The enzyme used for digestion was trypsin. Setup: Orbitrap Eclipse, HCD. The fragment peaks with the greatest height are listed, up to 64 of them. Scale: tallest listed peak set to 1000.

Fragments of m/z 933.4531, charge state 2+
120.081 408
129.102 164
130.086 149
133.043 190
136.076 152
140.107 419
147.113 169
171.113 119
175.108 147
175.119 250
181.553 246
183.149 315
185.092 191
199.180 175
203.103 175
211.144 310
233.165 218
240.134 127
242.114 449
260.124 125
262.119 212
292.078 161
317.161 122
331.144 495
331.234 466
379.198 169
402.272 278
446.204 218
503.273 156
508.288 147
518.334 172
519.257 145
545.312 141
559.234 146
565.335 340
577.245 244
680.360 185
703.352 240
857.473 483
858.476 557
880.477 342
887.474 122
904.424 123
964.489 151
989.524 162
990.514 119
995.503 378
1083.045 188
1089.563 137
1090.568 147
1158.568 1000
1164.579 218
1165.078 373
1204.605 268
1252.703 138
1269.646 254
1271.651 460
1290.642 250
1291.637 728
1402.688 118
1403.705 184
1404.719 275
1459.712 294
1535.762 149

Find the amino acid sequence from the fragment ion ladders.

Precursor m/z 933.4531, charge 2+, neutral mass 1864.892 Da.

The y ladder begins at 19.018 (water plus a proton) and is read from the C-terminus:
y1 147.113: +128.095 = K
y ion 331.234: +184.121 = a gap (could be A + L/I, in either order)
y ion 402.272: +71.038 = A
y ion 565.335: +163.063 = Y
y ion 680.360: +115.025 = D
y ion 880.477: +200.117 = a gap (could be L/I + S, or T + V, in either order)
y ion 995.503: +115.026 = D
y ion 1158.568: +163.065 = Y
y ion 1271.651: +113.083 = L/I
y ion 1402.688: +131.037 = M
y ion 1459.712: +57.024 = G
How far from the last y ion to MH+? 406.19 = a stretch of undetermined residues

b series | from N-terminus | start H+ (1.007):
b2 203.103: +202.096 = a gap (could be A + M, or T + T, in either order)
b3 260.124: +57.021 = G

The complement of y 1459.712 lies 147.07 from b 260.124: F

Sequence with mass gaps: <gap 202.096>GFGMLYD<gap 200.117>DYA<gap 184.121>K. L is written for L/I.

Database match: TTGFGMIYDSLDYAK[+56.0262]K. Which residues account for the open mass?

The gap of 202.096 is TT, calculated 202.095.
The gap of 200.117 is SL, calculated 200.116.
The gap of 184.121 is K[+56.0262], calculated 184.121.
Calculated mass 1864.892 Da; observed 1864.892 Da.

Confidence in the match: highly likely, 90%
Explained peaks: {"y1": 147.11, "y2": 331.23, "y3": 402.27, "y4": 565.34, "y5": 680.36, "y7": 880.48, "y8": 995.50, "y9": 1158.57, "y10": 1271.65, "y11": 1402.69, "y12": 1459.71, "b2": 203.10, "b3": 260.12, "y1-H2O": 129.10, "y1-NH3": 130.09, "b2-H2O": 185.09, "b3-H2O": 242.11, "b5-H2O": 446.20, "b6-H2O": 577.25, "a2": 175.11, "int. GFG": 262.12, "imm F": 120.08, "imm Y": 136.08}